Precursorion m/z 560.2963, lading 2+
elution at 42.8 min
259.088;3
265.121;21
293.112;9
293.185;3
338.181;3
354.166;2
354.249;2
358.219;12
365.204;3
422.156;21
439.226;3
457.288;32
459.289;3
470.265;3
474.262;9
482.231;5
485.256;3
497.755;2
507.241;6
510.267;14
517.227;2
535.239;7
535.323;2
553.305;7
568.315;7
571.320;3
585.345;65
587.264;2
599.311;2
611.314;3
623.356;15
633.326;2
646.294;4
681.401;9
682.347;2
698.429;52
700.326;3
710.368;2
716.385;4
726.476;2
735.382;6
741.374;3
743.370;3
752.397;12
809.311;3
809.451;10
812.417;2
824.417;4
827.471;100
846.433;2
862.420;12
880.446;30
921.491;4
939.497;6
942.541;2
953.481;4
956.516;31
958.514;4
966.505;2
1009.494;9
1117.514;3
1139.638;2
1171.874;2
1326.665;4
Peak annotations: y5 = 585.345, y6 = 698.429, y7 = 827.471, y8 = 956.516, b2 = 293.112, b3 = 422.156, b4 = 535.239, b7 = 862.420, y5-NH3 = 568.315, y6-NH3 = 681.401, b4-H2O = 517.227, a2 = 265.121, a4 = 507.241
Assignment: YEEIAKQT(-18.01)R [fair]

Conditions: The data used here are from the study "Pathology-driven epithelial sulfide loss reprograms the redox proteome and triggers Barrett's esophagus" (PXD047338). The sample derives from Homo sapiens. Experimental condition: material: esophageal biopsy. The proteins were cleaved with trypsin. The spectra were recorded on timsTOF Pro 2.